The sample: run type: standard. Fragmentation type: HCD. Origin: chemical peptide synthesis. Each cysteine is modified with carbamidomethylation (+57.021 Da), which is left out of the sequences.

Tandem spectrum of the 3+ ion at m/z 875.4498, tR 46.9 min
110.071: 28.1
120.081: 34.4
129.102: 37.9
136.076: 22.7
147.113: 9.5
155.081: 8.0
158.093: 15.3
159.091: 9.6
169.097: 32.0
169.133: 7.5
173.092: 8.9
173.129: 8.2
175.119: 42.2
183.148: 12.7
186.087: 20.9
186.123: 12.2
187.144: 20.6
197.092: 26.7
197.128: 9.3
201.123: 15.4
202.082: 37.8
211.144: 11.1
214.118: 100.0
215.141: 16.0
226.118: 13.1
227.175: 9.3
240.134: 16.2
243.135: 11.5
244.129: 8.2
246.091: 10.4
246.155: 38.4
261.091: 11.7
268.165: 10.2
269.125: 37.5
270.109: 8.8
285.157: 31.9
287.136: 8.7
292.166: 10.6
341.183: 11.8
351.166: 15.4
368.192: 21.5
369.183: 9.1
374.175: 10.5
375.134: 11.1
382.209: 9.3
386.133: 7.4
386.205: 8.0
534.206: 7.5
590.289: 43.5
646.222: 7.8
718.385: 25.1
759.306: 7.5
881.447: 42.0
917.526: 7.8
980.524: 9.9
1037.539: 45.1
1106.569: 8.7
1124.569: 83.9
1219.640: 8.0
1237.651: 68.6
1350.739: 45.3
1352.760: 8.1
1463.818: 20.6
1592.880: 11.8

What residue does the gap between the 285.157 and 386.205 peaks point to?
For a gap of 101.048, the match is threonine (T), with residue mass 101.048.

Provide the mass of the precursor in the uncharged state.
The neutral mass is 2623.328 Da, from (m/z − 1.00728) × 3.

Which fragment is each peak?
136.076 → imm Y
155.081 → int(AT-H2O)
158.093 → y1-NH3
173.092 → int(AT)
173.129 → int(LS-CO)
175.119 → y1
186.087 → int(NA)
186.123 → a2
187.144 → int(TL-CO)
197.092 → b2-NH3
197.128 → int(TL-H2O)
201.123 → int(LS)
202.082 → int(SN)
214.118 → b2
215.141 → int(TL)
226.118 → int(SGV-H2O)
227.175 → int(LL)
243.135 → int(EL)
244.129 → int(SGV)
246.091 → int(NM)
246.155 → y2
261.091 → int(ME)
285.157 → b3
287.136 → y5-NH3^2
292.166 → int(YK)
368.192 → b4-H2O
374.175 → int(MEL)
375.134 → int(NME)
386.205 → b4
590.289 → y5
718.385 → y6
881.447 → y7
980.524 → y8
1037.539 → y9
1106.569 → y10-H2O
1124.569 → y10
1219.640 → y11-H2O
1237.651 → y11
1350.739 → y12
1463.818 → y13
1592.880 → y14

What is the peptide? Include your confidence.
* VNATLSNSNMELLLSGVYKSQEAR - very high, 99%

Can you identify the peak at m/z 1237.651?
m/z 1237.651 is y11: the last 11 residues (LSGVYKSQEAR), charge 1+.

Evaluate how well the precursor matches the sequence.
Calc. m/z 875.4498, error 0.0 ppm.

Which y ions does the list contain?
y1, y2, y5, y6, y7, y8, y9, y10, y11, y12, y13 and y14.

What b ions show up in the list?
b2, b3 and b4.